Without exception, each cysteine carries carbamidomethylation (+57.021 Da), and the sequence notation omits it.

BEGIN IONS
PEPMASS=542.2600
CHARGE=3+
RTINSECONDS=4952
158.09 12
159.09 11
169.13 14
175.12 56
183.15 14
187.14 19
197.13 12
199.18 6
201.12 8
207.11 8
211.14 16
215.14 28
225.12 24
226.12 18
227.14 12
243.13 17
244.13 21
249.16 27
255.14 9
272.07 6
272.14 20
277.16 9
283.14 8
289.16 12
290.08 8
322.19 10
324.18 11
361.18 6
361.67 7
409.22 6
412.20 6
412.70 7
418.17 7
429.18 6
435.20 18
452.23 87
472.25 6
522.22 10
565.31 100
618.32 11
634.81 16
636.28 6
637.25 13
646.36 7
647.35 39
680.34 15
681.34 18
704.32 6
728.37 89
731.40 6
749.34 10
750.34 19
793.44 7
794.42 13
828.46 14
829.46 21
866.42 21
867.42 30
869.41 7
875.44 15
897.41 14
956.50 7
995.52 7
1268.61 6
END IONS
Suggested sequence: YDKDN(deam)LFYIYNR
Conf.: 98%
Calculated monoisotopic mass: 1623.7569 Da; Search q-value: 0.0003; Residues the ladder does not order: Y1-D4
Identified fragments:
- 158.09: y1-NH3+
- 175.12: y1+
- 244.13: int. DK
- 249.16: int. YI-CO
- 272.14: y2-NH3+
- 277.16: int. YI
- 289.16: y2+
- 435.20: y3-NH3+
- 452.23: y3+
- 522.22: b4+
- 565.31: y4+
- 637.25: b5+
- 728.37: y5+
- 750.34: b6+
- 869.41: a7+
- 875.44: y6+
- 897.41: b7+

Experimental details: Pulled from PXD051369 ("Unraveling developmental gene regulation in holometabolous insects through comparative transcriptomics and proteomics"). The sample analysed here came from Bombyx mori. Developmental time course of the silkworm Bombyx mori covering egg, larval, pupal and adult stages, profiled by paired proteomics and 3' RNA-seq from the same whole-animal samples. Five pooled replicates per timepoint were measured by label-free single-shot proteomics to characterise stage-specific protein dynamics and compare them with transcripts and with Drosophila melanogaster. Cryo-milled whole animals lysed in LDS/DTT, short NuPAGE gel run, in-gel trypsin digestion, C18 StageTips; 50 cm C18 nanoLC, Orbitrap Exploris 480, positive mode, top-20 DDA; MaxQuant LFQ. Sample conditions: material: whole animal; time: pupa, day 3 post-pupation; stage: pupa. The enzyme used for digestion was trypsin. Run on Orbitrap Exploris 480, fragmented with HCD.